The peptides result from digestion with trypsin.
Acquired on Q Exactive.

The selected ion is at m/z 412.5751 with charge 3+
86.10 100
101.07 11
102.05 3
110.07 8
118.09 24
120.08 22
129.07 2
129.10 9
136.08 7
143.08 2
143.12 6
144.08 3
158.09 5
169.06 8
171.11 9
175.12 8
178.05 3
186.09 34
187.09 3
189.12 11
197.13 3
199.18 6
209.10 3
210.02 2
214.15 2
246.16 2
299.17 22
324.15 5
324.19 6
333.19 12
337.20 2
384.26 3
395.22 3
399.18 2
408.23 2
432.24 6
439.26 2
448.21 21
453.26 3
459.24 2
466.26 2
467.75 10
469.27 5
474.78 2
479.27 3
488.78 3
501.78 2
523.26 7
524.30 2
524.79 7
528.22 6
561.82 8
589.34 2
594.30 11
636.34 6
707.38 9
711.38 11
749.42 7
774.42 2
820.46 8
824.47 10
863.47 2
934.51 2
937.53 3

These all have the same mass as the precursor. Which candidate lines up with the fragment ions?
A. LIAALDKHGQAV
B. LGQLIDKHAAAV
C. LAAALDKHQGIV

Answer: B
Looking at matched b and y ions, we get 4 for A, 11 for B and 3 for C.

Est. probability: 99%
Ion assignments: imm. L/I (86.10), imm. Q (101.07), imm. H (110.07), y1 (118.09), internal AA (143.08), a2 (143.12), internal GQ-CO (158.09), b2 (171.11), internal GQ (186.09), y2 (189.12), internal HA (209.10), b3 (299.17), internal KHA (337.20), b8++ (453.26), y9++ (469.27), b9++ (488.78), b10++ (524.30), y10-NH3++ (524.79), y11++ (561.82), y7 (711.38), y8 (824.47)